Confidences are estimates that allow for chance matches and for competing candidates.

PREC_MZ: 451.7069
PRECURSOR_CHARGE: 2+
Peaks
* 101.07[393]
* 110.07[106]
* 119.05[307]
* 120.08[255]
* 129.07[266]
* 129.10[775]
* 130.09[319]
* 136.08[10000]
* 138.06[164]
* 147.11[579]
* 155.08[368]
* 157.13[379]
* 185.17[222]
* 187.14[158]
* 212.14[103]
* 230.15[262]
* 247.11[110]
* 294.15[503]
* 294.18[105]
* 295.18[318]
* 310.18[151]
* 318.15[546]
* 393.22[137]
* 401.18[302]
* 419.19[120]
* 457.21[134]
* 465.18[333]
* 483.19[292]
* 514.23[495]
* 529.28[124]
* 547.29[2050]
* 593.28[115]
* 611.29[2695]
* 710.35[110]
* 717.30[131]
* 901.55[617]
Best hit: GAYPGYM[+15.9949]K
Posterior probability: 99%
Chemical formula: C41H59N9O12S
Intensity explained: 83%
From protein: Aryl-phospho-beta-D-glucosidase BglH (bglH, P40740)
Protein positions: 267-274
Species: Bacillus subtilis
Order not fixed by the main ion series: G1-A2
Fragment matches: 147.11 (y_1), 294.15 (y_2), 457.21 (y_3), 514.23 (y_4), 611.29 (y_5), 129.07 (b_2), 129.10 (y_1-H2O), 130.09 (y_1-NH3), 230.15 (y_2-CH4SO), 393.22 (y_3-CH4SO), 547.29 (y_5-CH4SO), 710.35 (y_6-CH4SO), 101.07 (a_2), 155.08 (PG internal), 318.15 (YPG internal), 465.18 (PGYM[+15.9949] internal), 136.08 (Imm-Y)

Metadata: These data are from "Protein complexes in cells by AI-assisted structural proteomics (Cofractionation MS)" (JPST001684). Sample organism: Bacillus subtilis subsp. subtilis str. 168. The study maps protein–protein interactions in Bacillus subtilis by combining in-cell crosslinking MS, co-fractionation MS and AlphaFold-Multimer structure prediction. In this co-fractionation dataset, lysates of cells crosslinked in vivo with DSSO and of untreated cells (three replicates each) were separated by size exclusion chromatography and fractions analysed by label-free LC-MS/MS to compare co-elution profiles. Recorded for this sample: strain: 168. The proteins were cleaved with trypsin. The peptides were measured on Q Exactive.